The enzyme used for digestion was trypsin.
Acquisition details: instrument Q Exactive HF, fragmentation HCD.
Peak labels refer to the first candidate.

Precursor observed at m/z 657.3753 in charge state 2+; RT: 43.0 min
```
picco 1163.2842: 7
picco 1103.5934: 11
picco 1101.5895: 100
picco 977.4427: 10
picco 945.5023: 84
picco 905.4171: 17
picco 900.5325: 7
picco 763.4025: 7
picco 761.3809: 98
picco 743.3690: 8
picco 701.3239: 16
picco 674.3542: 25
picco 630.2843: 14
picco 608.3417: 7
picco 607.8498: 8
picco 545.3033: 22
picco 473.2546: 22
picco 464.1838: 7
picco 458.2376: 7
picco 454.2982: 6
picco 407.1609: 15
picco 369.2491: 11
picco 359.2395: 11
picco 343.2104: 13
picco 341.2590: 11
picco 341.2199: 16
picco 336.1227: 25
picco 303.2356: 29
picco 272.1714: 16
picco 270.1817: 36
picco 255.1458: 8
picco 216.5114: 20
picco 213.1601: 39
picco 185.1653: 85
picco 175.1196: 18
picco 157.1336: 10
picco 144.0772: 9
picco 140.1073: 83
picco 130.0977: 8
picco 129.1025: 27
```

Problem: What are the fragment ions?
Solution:
mz,ion
175.1196,y1
185.1653,a2
213.1601,b2
270.1817,b3
341.2199,internal GVK(prop)
359.2395,y3
369.2491,b4
473.2546,y8 2+
545.3033,y5
607.8498,y11 2+
674.3542,y6
743.3690,y7-H2O
761.3809,y7
945.5023,y8
1101.5895,y10

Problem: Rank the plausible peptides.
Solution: VIGVK(prop)SEGEIAR [fairly confident]

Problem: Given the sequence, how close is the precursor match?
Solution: The calculated value is m/z 657.3748, and the resulting error is +0.7 ppm.

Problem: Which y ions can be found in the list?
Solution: y1, y3, y5, y6, y7, y8, y10 and y11.

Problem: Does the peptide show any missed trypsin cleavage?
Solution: No site was missed.

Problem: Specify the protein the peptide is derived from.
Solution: Rab GDP dissociation inhibitor beta (GDI2, P50395), residues 265 to 276.